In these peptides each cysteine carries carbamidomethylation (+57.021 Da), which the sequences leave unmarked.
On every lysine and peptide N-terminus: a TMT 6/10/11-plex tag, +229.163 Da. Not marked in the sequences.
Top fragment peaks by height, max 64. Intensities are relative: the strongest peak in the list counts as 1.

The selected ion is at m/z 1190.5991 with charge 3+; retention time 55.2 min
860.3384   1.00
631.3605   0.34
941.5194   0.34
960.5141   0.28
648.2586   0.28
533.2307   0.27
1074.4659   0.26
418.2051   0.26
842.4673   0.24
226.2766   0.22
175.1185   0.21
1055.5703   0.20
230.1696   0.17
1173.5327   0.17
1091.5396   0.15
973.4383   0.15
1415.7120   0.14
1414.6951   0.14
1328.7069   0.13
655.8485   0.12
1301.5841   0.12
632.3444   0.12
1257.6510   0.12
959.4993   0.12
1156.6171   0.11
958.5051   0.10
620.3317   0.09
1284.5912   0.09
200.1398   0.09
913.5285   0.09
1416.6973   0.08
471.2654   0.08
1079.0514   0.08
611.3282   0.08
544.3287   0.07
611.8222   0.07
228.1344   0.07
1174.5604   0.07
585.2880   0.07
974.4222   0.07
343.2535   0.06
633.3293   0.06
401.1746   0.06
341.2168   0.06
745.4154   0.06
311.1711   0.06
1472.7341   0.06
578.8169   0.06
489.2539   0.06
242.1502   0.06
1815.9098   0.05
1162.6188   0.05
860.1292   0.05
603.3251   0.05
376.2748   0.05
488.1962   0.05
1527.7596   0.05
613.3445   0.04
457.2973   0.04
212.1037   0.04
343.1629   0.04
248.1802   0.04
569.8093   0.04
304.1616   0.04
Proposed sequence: INSSPNVNTTASGVEDLNIIQVTIPDDDNER
Conf.: secure, 99%
Not ruled out: none found
Modified residues: only the fixed ones | Formula: C146[13C]4H246N41[15N]O58 | Calculated monoisotopic mass: 3568.7696 Da | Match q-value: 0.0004 | Taxon: Homo sapiens | Order not shown by the fragments: P5-N6, V14-D16, L17-N18, P25-D26
What each peak is:
175.12,y1
304.16,y2
418.21,y3
533.23,y4
648.26,y5
860.34,y7
973.44,y8
1074.47,y9
1173.53,y10
1301.58,y11
1414.70,y12
1527.76,y13
343.25,b1
457.30,b2
544.33,b3
631.36,b4
842.47,b6
941.52,b7
1055.57,b8
1156.62,b9
1257.65,b10
1328.71,b11
1415.71,b12
1472.73,b13
1815.91,b16
401.17,y3-NH3
1284.59,y11-NH3
613.34,b4-H2O
913.53,a7
200.14,internal LN-CO
212.10,internal PN
228.13,internal LN
242.15,internal IQ
311.17,internal PNV
341.22,internal LNI
343.16,internal DLN
230.17,intact tag

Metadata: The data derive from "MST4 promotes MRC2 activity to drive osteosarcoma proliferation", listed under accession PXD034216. Sample: Homo sapiens. Proteins were subjected to digestion with trypsin. Run on Orbitrap Fusion, fragmented with HCD.